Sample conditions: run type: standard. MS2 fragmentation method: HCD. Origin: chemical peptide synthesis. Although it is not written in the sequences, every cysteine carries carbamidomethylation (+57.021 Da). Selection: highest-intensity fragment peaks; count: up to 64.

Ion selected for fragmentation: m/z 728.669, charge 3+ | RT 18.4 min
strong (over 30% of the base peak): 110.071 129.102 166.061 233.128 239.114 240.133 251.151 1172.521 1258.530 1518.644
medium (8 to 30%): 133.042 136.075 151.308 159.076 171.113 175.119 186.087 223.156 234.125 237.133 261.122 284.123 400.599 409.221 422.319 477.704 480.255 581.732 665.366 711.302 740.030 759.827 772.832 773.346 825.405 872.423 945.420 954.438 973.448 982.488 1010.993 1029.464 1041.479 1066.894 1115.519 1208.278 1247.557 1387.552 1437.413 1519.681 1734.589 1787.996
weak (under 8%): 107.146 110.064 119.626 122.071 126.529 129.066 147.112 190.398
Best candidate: IHTGEKPYGCSECGKAFSR
Reliability: high, 99%
Could also be: n/a
Matched intensity: 39%
Order not shown by the fragments: I1-H2, T3-G4, E5-K6, G9-C10, G14-K15, A16-S18
Explained peaks:
  175.119 y1
  480.255 y4
  665.366 y6
  825.405 y7
  954.438 y8
  1041.479 y9
  1258.530 y11
  711.302 y12^2
  1518.644 y13
  759.827 y13^2
  251.151 b2
  409.221 b4
  223.156 a2
  110.071 immonium H
  133.042 immonium C(cam)
  136.075 immonium Y